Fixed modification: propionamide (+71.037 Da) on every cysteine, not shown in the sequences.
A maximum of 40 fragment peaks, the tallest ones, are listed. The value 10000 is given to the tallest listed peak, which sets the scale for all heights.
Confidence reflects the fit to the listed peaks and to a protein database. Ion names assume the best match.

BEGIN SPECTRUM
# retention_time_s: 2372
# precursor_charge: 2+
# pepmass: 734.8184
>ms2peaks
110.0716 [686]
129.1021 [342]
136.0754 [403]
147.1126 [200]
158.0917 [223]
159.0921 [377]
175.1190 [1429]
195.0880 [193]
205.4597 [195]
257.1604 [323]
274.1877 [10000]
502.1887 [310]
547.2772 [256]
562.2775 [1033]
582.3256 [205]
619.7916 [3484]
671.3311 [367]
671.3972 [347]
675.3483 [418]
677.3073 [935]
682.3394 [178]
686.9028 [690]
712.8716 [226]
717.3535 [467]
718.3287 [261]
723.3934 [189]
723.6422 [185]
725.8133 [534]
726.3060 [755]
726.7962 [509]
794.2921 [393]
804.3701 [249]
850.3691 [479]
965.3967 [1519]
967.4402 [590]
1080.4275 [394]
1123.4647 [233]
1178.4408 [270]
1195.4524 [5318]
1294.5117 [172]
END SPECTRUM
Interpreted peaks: 175.1190 y(1) +R, 274.1877 y(2) +V, 547.2772 y(5) +ASD, 675.3483 y(6) +Q, 804.3701 y(7) +E, 967.4402 y(8) +Y, 562.2775 y(9)^2+ +R, 619.7916 y(10)^2+ +D, 677.3073 y(11)^2+ +D, 502.1887 b(4), 794.2921 b(6) +YE, 1080.4275 b(9) +QAS, 1195.4524 b(10) +D, 1294.5117 b(11) +V, 158.0917 y(1)-NH3, 257.1604 y(2)-NH3, 1178.4408 b(10)-NH3, 725.8133 prec-H2O^2+, 726.3060 prec-NH3^2+, 136.0754 imm Y
Best match: DDDRYEQASDVR - 99%
Molecular formula: C58H89N19O26 | Calculated monoisotopic mass: 1467.6226 Da | Precursor error: -0.2 ppm | Matched intensity: 78% | Cleavages seen: 10 of 11 | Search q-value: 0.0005 | Taxon: Homo sapiens

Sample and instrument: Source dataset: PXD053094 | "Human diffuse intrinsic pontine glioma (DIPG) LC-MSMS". Species sampled: Homo sapiens. Experimental condition: material: anti-Flag immunoprecipitate from whole-cell lysate; extract: Flag affinity pull-down, SDS-PAGE gel bands. Digestion protease: trypsin. Precursors were fragmented using HCD; instrument: Q Exactive HF.